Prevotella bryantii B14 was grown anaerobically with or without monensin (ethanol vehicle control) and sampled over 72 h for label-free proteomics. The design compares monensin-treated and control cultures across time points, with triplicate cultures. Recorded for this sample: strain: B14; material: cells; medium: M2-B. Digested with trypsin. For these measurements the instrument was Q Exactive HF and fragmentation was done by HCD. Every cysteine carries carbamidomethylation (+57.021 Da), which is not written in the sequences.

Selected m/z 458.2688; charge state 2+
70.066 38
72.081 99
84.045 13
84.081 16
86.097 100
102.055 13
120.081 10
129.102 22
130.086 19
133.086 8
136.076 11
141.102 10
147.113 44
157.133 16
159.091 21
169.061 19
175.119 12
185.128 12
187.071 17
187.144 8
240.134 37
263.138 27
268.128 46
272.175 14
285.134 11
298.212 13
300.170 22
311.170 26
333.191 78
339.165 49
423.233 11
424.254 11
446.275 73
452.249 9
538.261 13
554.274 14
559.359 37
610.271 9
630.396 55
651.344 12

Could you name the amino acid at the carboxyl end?
K = lysine.

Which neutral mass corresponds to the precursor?
Using (m/z − 1.00728) × 2, the mass is 914.523 Da.

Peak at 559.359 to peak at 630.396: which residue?
Observed difference: 71.037. Matching residue: alanine (A). Residue mass: 71.037.

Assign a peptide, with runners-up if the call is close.
EGVAILWK
Chance of being right: 99%

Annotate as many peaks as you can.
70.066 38 ?
72.081 99 imm(V)
84.045 13 imm(E-H2O)
84.081 16 imm(K-NH3)
86.097 100 imm(L/I)
102.055 13 a1
120.081 10 ?
129.102 22 y1-H2O
130.086 19 y1-NH3
133.086 8 ?
136.076 11 ?
141.102 10 ?
147.113 44 y1
157.133 16 int AI-CO
159.091 21 imm(W)
169.061 19 b2-H2O
175.119 12 ?
185.128 12 int AI
187.071 17 b2
187.144 8 ?
240.134 37 ?
263.138 27 ?
268.128 46 b3-H2O
272.175 14 int LW-CO
285.134 11 ?
298.212 13 int AIL
300.170 22 int LW
311.170 26 ?
333.191 78 y2
339.165 49 b4-H2O
423.233 11 ?
424.254 11 ?
446.275 73 y3
452.249 9 b5-H2O
538.261 13 ?
554.274 14 ?
559.359 37 y4
610.271 9 ?
630.396 55 y5
651.344 12 ?